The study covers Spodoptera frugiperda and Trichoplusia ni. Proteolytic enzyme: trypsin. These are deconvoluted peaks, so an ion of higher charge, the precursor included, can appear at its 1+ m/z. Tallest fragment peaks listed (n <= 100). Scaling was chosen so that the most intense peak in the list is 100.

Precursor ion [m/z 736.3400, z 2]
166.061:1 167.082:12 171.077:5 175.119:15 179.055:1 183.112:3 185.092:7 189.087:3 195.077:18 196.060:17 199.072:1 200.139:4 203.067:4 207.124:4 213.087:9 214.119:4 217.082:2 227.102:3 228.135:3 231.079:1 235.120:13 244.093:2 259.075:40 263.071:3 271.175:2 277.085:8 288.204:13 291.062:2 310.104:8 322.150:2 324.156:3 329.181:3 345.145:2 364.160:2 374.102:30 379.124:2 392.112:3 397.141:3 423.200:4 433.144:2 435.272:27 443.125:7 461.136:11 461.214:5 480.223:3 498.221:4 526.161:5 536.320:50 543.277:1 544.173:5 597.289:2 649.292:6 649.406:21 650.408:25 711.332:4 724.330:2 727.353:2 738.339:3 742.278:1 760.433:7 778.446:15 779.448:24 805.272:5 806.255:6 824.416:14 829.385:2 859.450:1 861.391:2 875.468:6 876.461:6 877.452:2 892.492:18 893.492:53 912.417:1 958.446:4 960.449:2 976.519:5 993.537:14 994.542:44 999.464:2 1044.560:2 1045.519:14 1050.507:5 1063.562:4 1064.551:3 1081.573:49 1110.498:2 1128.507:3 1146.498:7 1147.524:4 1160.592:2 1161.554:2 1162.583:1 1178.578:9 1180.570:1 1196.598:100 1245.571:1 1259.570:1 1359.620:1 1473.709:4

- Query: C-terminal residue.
  Arginine, written R.

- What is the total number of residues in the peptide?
  Peptide length = 12 residues.

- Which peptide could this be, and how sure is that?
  {"EM(+15.99)DSTNELTFLR": "99%"}

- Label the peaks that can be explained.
  y1 +R 175.119
y2 +L 288.204
y3 +F 435.272
y4 +T 536.320
y5 +L 649.406
y6 +E 778.446
y7 +N 892.492
y8 +T 993.537
b2 +EM(+15.99) 277.085
b3 +D 392.112
y2-NH3 271.175
y6-H2O 760.433
y7-NH3 875.468
y8-NH3 976.519
y10-NH3 1178.578
b2-CH4SO 213.087
b2-H2O 259.075
b3-H2O 374.102
b4-H2O 461.136
b7-H2O 805.272
b7-NH3 806.255

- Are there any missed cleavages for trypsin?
  No missed cleavages.

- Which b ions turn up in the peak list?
  b2 and b3.

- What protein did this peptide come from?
  Dynein light chain roadblock (LOC113506227, A0A7E5WVK0, Trichoplusia ni), residues 60 to 71.

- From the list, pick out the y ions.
  y1, y2, y3, y4, y5, y6, y7 and y8.